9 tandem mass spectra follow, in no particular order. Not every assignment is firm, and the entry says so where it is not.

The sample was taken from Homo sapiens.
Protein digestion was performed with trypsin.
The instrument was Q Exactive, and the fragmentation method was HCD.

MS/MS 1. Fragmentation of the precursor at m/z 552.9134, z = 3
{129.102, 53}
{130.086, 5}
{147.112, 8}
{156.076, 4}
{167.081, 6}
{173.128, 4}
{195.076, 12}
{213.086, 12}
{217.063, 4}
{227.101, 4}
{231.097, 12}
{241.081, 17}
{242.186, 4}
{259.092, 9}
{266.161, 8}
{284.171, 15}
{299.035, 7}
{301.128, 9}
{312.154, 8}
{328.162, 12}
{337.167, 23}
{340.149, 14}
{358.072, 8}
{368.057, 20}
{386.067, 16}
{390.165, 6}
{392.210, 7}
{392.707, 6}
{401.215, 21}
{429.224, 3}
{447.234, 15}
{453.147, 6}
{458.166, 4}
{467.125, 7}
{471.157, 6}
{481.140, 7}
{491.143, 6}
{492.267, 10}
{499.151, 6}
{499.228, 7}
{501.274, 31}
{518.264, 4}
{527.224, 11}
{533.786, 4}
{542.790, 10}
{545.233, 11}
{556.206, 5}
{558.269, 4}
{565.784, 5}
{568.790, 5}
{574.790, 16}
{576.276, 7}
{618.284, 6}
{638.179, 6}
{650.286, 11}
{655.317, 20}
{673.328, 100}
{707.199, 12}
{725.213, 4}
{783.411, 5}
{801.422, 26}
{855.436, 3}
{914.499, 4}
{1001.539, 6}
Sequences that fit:
1. EEVC[+47.9847]M[+15.9949]SLKPEYHK: good
Error: +0.8 ppm
Peak assignments: y1 147.112 | y2 284.171 | y3 447.234 | y4 576.276 | y5 673.328 | y5++ 337.167 | y6 801.422 | y6++ 401.215 | y7 914.499 | y8 1001.539 | y8++ 501.274 | y9++ 574.790 | y10++ 650.286 | b2 259.092 | y1-H2O 129.102 | y1-NH3 130.086 | y2-H2O 266.161 | y3-H2O 429.224 | y4-H2O 558.269 | y5-H2O 655.317 | y5-H2O++ 328.162 | y6-H2O 783.411 | y6-H2O++ 392.210 | y8-H2O++ 492.267 | y9-CH4SO++ 542.790 | y9-H2O++ 565.784 | y10-CH4SO++ 618.284 | b2-H2O 241.081 | b3-H2O 340.149 | b4-H2O 491.143 | b5-H2O 638.179 | b6-H2O 725.213 | a2 231.097 | internal PE 227.101 | internal LK 242.186 | internal C[+47.9847]M[+15.9949] 299.035 | internal YH 301.128 | internal C[+47.9847]M[+15.9949]S-H2O 368.057 | internal C[+47.9847]M[+15.9949]S 386.067 | internal PEY 390.165 | internal C[+47.9847]M[+15.9949]SL 499.151 | internal PEYH 527.224

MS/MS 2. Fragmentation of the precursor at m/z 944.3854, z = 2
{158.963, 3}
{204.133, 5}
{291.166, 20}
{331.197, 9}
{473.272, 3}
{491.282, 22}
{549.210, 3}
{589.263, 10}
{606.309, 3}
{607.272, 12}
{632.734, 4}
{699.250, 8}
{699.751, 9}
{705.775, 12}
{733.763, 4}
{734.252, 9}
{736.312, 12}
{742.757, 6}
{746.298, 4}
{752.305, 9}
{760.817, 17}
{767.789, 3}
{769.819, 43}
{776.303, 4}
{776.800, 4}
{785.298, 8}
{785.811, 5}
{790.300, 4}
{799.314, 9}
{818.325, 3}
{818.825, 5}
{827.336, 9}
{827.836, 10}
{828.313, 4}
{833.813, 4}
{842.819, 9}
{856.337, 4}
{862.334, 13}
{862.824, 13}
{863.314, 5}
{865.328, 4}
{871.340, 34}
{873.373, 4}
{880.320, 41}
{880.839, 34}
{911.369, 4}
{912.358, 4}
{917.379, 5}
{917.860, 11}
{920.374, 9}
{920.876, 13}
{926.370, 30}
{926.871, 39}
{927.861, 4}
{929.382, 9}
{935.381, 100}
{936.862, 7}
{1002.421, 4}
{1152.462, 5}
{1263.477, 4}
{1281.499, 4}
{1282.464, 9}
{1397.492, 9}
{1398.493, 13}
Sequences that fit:
1. FSDKEEHEQNDSISGK and a calcium ion in place of two protons (+37.947 Da), position not fixed by the fragments: good
Peak assignments: y2 204.133 | y3 291.166 | y5 491.282 | y6 606.309 | y10 1152.462 | y11 1281.499 | y12++ 705.775 | y13++ 769.819 | y14++ 827.336 | b5 607.272 | b6 736.312 | b7 873.373 | b10 1282.464 | b11 1397.492 | b11++ 699.250 | b12++ 742.757 | b13++ 799.314 | b14++ 842.819 | b15++ 871.340 | y5-H2O 473.272 | y13-H2O++ 760.817 | y14-H2O++ 818.325 | y14-NH3++ 818.825 | b5-H2O 589.263 | b10-H2O++ 632.734 | b12-H2O++ 733.763 | b12-NH3++ 734.252 | b13-H2O++ 790.300 | b14-H2O++ 833.813 | b15-H2O++ 862.334 | b15-NH3++ 862.824 | p-H2O++ 935.381 | b11++ 13C 699.751 | y14++ 13C 827.836 | b11 13C 1398.493

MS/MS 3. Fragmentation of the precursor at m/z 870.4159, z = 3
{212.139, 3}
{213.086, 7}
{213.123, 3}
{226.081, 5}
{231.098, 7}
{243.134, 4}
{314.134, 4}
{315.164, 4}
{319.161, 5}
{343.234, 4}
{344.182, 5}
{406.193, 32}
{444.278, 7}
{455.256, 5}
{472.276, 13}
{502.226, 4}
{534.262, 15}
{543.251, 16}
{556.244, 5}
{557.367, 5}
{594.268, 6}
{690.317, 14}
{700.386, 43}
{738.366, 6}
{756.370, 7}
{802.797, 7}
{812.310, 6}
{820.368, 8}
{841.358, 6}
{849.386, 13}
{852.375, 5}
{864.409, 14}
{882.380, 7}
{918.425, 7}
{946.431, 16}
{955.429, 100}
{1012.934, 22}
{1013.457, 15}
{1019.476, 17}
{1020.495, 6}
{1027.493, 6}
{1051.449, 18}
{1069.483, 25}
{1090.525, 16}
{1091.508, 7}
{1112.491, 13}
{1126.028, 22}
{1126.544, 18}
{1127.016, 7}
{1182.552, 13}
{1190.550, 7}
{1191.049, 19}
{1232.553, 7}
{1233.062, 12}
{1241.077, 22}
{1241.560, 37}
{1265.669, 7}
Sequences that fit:
1. KTEILDPDTLENQATVEFHSGDK with a sodium ion in place of a proton (+21.982 Da) (unlocalised): good
Peak assignments: y3 319.161 | y4 406.193 | y5 543.251 | y6 690.317 | y8 918.425 | y9 1019.476 | y10 1090.525 | y15++ 849.386 | y17++ 955.429 | y18++ 1012.934 | y19++ 1069.483 | y20++ 1126.028 | y21++ 1190.550 | y22++ 1241.077 | b4 472.276 | b6 700.386 | y17-H2O++ 946.431 | y22-NH3++ 1232.553 | b2-H2O 212.139 | b2-NH3 213.123 | a4 444.278 | p-H2O+++ 864.409 | internal DP 213.086 | internal TE 231.098 | internal EI 243.134 | internal PDT 314.134 | internal TEI 344.182 | y21++ 13C 1191.049 | y22-NH3++ 13C 1233.062

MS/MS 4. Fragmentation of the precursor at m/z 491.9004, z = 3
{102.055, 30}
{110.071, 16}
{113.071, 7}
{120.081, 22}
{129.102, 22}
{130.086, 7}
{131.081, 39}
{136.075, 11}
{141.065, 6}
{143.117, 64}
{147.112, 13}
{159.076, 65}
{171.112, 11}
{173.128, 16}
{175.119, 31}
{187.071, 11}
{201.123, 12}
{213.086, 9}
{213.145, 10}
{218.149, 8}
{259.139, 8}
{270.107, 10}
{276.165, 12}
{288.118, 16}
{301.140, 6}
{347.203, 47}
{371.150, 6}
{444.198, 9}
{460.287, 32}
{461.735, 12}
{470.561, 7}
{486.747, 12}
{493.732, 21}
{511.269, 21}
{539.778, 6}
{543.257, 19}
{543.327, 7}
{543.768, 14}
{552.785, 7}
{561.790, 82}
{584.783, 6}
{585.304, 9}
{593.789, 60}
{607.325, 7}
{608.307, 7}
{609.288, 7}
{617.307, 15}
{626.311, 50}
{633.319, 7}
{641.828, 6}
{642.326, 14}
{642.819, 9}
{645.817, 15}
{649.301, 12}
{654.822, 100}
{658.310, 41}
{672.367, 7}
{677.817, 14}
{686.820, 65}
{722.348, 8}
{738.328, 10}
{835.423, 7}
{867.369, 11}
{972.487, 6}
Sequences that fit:
1. TGETVVEEM[+15.9949]IATR with a sodium ion in place of a proton (+21.982 Da); the site is not settled: good
Peak assignments: y1 175.119 | y2 276.165 | y3 347.203 | y4 460.287 | y5 607.325 | y7++ 444.198 | y8++ 493.732 | y10++ 593.789 | y11++ 658.310 | y12++ 686.820 | b2 159.076 | b3 288.118 | b7 738.328 | b8 867.369 | y2-NH3 259.139 | y5-CH4SO 543.327 | y6-CH4SO 672.367 | y8-CH4SO++ 461.735 | y10-CH4SO++ 561.790 | y10-H2O++ 584.783 | y11-CH4SO++ 626.311 | y11-H2O++ 649.301 | y12-CH4SO++ 654.822 | y12-H2O++ 677.817 | b2-H2O 141.065 | b3-H2O 270.107 | a2 131.081 | internal TV-CO 173.128 | internal GE 187.071 | internal TV 201.123 | imm E 102.055

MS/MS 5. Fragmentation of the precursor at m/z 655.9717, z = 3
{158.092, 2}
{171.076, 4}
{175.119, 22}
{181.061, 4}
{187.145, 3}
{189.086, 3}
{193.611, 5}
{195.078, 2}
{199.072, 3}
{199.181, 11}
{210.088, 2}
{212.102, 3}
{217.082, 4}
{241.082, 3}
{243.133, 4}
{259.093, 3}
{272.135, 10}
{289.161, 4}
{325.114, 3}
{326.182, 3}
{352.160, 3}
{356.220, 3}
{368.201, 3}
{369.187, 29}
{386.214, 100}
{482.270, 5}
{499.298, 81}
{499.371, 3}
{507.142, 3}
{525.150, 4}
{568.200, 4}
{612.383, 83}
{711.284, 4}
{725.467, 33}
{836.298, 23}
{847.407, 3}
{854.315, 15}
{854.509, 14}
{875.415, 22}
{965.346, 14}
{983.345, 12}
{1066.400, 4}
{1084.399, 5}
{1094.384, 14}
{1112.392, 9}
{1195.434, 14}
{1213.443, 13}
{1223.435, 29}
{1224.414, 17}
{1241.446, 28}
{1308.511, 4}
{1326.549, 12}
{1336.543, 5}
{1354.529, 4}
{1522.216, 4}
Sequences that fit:
1. ESGNDTIDEEELILPNR and a sodium ion in place of a proton (+21.982 Da), position not fixed by the fragments: good
Peak assignments: y1 175.119 | y2 289.161 | y3 386.214 | y3++ 193.611 | y4 499.298 | y5 612.383 | y6 725.467 | y7 854.509 | y15++ 875.415 | b2 217.082 | b5 525.150 | b8 854.315 | b10 1112.392 | b11 1241.446 | b12 1354.529 | y1-NH3 158.092 | y2-NH3 272.135 | y3-H2O 368.201 | y3-NH3 369.187 | y4-NH3 482.270 | b2-H2O 199.072 | b5-H2O 507.142 | b8-H2O 836.298 | b9-H2O 965.346 | b10-H2O 1094.384 | b11-H2O 1223.435 | b11-NH3 1224.414 | a2 189.086 | a10 1084.399 | a11 1213.443 | internal PN 212.102 | internal EE-H2O 241.082 | internal EL 243.133 | internal EE 259.093 | internal ELI 356.220

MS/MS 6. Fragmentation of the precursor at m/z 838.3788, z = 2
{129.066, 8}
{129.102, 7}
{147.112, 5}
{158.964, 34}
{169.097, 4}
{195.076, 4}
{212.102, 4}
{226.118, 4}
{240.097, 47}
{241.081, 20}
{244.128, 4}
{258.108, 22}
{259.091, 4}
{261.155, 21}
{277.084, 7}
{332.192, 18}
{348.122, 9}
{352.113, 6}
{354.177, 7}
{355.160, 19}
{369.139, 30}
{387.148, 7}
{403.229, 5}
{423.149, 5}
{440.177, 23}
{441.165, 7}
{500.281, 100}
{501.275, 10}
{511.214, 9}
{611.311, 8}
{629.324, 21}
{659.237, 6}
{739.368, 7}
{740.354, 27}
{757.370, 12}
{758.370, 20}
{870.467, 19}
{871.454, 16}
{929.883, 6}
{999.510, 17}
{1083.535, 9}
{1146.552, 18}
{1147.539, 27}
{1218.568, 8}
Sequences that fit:
1. EQEAAM[+15.9949]EIQ[+0.9840]EPAANK: tentative
2. EQEAAM[+15.9949]EIQEPAANK with an M+1 precursor: speculative
Peak assignments for the leading candidate: y1 147.112 | y2 261.155 | y3 332.192 | y4 403.229 | y5 500.281 | y6 629.324 | y7 758.370 | y8 871.454 | y10 1147.539 | y11 1218.568 | b2 258.108 | b3 387.148 | y1-H2O 129.102 | y2-NH3 244.128 | y6-H2O 611.311 | y7-H2O 740.354 | y10-CH4SO 1083.535 | b2-H2O 240.097 | b2-NH3 241.081 | b3-H2O 369.139 | b4-H2O 440.177 | b4-NH3 441.165 | b5-H2O 511.214 | b6-NH3 659.237 | internal PA 169.097 | internal Q[+0.9840]E 259.091 | internal M[+15.9949]E 277.084 | internal AM[+15.9949]E 348.122 | internal PAAN 354.177

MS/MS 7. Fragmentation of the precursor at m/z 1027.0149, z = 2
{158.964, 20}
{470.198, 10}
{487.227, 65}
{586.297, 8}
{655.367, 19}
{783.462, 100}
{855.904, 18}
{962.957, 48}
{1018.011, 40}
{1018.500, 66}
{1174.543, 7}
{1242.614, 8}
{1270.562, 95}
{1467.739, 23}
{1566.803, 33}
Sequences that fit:
1. RNTDVPESQQN[+0.9840]FHRPVK: good
Error: +0.8 ppm
Peak assignments: y6 783.462 | y12 1467.739 | y13 1566.803 | b4 487.227 | b5 586.297 | b11 1270.562 | b14++ 855.904 | b4-NH3 470.198 | p-H2O++ 1018.011 | p-NH3++ 1018.500

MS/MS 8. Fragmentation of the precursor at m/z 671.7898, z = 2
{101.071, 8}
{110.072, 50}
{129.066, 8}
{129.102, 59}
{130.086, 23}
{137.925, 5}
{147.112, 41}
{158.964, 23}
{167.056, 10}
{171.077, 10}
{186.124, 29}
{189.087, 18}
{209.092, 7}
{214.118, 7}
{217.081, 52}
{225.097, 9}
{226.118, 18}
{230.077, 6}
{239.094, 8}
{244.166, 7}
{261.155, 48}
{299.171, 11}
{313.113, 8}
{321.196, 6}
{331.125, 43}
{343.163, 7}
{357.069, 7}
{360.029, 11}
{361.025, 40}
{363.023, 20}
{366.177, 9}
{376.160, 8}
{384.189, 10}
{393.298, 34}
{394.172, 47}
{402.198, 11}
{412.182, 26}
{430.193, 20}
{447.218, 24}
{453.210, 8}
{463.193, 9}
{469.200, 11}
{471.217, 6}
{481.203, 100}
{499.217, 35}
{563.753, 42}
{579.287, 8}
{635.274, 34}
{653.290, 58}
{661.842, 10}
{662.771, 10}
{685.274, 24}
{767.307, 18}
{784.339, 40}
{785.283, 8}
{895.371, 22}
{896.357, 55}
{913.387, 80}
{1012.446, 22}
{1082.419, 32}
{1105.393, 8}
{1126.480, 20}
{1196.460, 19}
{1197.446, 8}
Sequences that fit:
1. TDNVEVTDGENK, carrying a sodium ion in place of a proton (+21.982 Da) at an undetermined site: good
Peak assignments: y1 147.112 | y2 261.155 | y3 412.182 | y4 469.200 | y6 685.274 | y7 784.339 | y8 913.387 | y9 1012.446 | y10 1126.480 | y10++ 563.753 | b2 217.081 | b3 331.125 | b4 430.193 | b10 1082.419 | b11 1196.460 | y1-H2O 129.102 | y1-NH3 130.086 | y3-H2O 394.172 | y7-NH3 767.307 | y8-H2O 895.371 | y8-NH3 896.357 | b3-H2O 313.113 | a2 189.087 | a4 402.198 | internal NV-CO 186.124 | internal NV 214.118 | internal DN 230.077

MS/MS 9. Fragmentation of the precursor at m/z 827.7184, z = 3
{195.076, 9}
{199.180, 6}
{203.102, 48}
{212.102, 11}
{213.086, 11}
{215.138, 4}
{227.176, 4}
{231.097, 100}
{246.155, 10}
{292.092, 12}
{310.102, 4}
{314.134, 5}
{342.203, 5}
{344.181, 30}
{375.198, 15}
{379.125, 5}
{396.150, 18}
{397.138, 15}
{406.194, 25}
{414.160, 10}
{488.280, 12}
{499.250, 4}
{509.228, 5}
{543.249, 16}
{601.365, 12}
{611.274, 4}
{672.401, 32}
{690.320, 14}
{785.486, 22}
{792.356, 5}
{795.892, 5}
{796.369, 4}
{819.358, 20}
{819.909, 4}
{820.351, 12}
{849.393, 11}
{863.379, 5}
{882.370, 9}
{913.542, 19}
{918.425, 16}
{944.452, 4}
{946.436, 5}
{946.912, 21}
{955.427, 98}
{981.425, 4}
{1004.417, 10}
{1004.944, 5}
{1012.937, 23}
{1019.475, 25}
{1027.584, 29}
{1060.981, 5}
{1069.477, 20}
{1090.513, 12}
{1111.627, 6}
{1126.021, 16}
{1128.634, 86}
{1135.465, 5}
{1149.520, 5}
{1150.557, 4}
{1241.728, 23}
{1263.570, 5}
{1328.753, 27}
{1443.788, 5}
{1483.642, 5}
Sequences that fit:
1. TEILDPDTLENQATVEFHSGDK with a sodium ion in place of a proton (+21.982 Da); the site is not settled: good
Peak assignments: y4 406.194 | y5 543.249 | y6 690.320 | y7 819.358 | y8 918.425 | y9 1019.475 | y10 1090.513 | y13 1483.642 | y15++ 849.393 | y17++ 955.427 | y18++ 1012.937 | y19++ 1069.477 | y20++ 1126.021 | b2 231.097 | b3 344.181 | b10 1149.520 | b11 1263.570 | y17-H2O++ 946.436 | y17-NH3++ 946.912 | y18-NH3++ 1004.417 | y19-NH3++ 1060.981 | b2-H2O 213.086 | a2 203.102 | internal IL-CO 199.180 | internal TL 215.138 | internal IL 227.176 | internal PDT 314.134 | internal ILD 342.203